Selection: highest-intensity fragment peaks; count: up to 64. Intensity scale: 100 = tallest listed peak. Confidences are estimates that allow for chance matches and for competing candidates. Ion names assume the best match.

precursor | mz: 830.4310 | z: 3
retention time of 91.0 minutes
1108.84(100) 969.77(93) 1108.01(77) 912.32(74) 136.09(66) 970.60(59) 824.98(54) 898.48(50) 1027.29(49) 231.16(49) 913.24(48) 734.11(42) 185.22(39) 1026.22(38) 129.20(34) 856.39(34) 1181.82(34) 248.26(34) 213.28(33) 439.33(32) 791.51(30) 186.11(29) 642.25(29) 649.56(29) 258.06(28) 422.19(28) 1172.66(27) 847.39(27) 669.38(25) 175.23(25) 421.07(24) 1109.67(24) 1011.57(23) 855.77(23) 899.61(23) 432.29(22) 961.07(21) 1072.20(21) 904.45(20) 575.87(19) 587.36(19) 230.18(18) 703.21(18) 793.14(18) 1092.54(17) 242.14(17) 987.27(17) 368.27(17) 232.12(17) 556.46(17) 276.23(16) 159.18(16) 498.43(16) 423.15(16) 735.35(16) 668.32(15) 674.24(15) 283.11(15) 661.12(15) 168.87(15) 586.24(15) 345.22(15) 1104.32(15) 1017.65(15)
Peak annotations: {"y1 +R": 175.23, "y4 +VHS": 498.43, "y6 +GI": 668.32, "y12^2": 669.38, "y13^2 +E": 734.11, "y14^2 +D": 791.51, "y15^2 +Q": 855.77, "y16^2 +L": 912.32, "y17^2 +D": 969.77, "y18^2 +L": 1026.22, "y19^2 +Y": 1108.01, "b2 +QF": 276.23, "b3 +Y": 439.33, "b2-18": 258.06, "b3-17": 422.19, "a2": 248.26, "Imm-Y": 136.09}
Assignment: QFYLDLQDERLESALGIVHSR (confidence 0.99)
Molecular formula: C110H173N31O35
Theoretical neutral mass: 2488.2710 Da
Share of listed intensity explained: 34%
Order not fixed by the main ion series: Q1-F2, R10-L15, G16-I17, V18-S20

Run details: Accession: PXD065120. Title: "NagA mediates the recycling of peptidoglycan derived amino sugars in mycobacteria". The sample under study is from Mycolicibacterium smegmatis. Conditions of this sample: material: whole cells; medium: Middlebrook 7H9; time: mid-exponential phase (OD600 0.8); genotype: wild type. Proteolysis: trypsin. Source instrument: Orbitrap Fusion. Expect fragment mass errors of up to 0.5 m/z.